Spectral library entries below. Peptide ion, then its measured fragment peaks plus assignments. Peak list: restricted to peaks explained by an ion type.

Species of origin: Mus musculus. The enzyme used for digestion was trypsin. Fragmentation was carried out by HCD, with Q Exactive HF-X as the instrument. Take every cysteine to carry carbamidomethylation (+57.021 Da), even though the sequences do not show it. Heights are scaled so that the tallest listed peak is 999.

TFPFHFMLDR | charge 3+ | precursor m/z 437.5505
ion at 110.072, 265 "Imm-H"
ion at 120.081, 417 "Imm-F"
ion at 175.119, 167 "y1"
ion at 221.129, 999 "a2"
ion at 249.121, 68 "b2"
ion at 285.136, 114 "internal FH"
ion at 409.703, 376 "y6^2"
ion at 483.232, 105 "y7^2"
ion at 531.763, 207 "y8^2"
ion at 534.271, 127 "y4"
ion at 681.335, 400 "y5"
ion at 818.392, 164 "y6"
ion at 965.467, 64 "y7"
Reliability: confident, 99%